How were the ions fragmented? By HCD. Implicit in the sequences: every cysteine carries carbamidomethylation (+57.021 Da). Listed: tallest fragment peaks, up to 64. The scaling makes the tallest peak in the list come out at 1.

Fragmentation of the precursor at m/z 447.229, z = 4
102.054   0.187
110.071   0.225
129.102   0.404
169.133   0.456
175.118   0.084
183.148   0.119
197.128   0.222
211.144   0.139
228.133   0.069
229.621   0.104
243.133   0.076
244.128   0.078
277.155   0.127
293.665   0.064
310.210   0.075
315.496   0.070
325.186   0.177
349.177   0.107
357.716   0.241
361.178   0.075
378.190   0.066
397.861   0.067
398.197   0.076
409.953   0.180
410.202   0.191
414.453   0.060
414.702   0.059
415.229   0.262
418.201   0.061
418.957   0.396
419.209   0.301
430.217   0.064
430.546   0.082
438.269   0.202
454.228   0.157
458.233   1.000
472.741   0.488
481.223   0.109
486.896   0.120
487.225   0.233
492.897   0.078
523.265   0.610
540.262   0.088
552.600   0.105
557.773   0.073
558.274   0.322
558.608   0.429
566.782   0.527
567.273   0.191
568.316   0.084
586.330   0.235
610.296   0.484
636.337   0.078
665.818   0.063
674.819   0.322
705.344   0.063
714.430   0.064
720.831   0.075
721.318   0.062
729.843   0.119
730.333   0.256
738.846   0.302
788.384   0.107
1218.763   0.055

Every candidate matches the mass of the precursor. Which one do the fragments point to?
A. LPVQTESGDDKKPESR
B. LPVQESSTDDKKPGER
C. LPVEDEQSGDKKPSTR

B
How many b and y ions match? 9 for A, 25 for B and 7 for C.

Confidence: 99%
Labelled peaks: [(458.233, "y(4)"), (523.265, "y(9)(2+)"), (566.782, "y(10)(2+)"), (472.741, "y(8)(2+)"), (610.296, "y(11)(2+)"), (169.133, "internal-PV-CO"), (558.608, "y(15)(3+) M+1"), (418.957, "y(15)(4+)"), (674.819, "y(12)(2+)"), (558.274, "y(15)(3+)"), (738.846, "y(13)(2+)"), (419.209, "y(15)(4+) M+1"), (415.229, "y(7)(2+)"), (730.333, "y(13)-NH3(2+)"), (357.716, "y(6)(2+)"), (586.330, "y(5)"), (197.128, "internal-PV"), (438.269, "b(4)"), (102.054, "imm E"), (325.186, "internal-PVQ"), (454.228, "internal-PVQE"), (211.144, "b(2)"), (277.155, "y(7)(3+)"), (729.843, "y(13)-H2O(2+)"), (183.148, "a(2)"), (788.384, "y(14)(2+)"), (349.177, "y(9)(3+)"), (229.621, "y(4)(2+)"), (175.118, "y(1)"), (568.316, "y(5)-H2O"), (492.897, "y(13)(3+)"), (636.337, "b(6)-H2O"), (244.128, "internal-DK"), (361.178, "y(3)"), (310.210, "b(3)"), (557.773, "y(10)-H2O(2+)"), (315.496, "y(8)(3+)"), (228.133, "internal-VQ"), (378.190, "y(10)(3+)"), (714.430, "y(6)"), (293.665, "y(5)(2+)"), (665.818, "y(12)-H2O(2+)")]